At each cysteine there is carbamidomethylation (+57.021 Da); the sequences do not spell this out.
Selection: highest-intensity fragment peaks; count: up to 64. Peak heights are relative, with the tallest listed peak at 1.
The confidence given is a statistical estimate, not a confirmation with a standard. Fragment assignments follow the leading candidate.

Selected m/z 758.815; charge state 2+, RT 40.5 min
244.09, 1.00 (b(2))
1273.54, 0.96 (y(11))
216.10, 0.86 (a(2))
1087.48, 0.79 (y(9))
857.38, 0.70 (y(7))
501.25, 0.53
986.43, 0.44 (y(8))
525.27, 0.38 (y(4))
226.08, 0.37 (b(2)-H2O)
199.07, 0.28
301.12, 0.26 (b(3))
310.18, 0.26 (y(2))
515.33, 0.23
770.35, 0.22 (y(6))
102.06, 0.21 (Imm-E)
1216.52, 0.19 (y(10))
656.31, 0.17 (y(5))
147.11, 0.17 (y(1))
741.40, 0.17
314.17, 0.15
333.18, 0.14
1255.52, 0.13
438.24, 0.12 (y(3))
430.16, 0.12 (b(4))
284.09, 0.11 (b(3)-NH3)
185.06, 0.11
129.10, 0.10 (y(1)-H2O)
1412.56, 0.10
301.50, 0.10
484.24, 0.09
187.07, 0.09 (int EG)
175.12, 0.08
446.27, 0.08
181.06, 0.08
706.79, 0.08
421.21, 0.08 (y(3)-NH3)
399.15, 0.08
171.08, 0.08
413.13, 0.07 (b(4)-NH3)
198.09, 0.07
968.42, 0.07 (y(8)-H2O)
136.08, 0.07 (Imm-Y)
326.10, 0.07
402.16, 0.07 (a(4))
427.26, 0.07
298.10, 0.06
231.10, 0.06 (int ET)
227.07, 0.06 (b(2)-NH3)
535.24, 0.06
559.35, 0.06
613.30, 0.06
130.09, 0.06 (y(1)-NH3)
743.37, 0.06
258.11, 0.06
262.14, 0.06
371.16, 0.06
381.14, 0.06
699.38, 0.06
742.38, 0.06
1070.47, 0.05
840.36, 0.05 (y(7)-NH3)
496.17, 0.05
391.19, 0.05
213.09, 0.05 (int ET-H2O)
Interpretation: NEGETESNMSQYK (99%)
Formula: C60H93N17O27S; Theoretical neutral mass: 1515.6148 Da; Backbone bonds with an ion: 11 of 12; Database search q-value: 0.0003; Organism: Gallus gallus; Observed mass: 1515.615 Da; Order not shown by the fragments: N1-E2

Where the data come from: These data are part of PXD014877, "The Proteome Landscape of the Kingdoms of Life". Sample conditions: organism: Gallus gallus; fraction: high-pH fraction 7. Proteins were digested with trypsin. For these measurements the instrument was Q Exactive and fragmentation was done by HCD.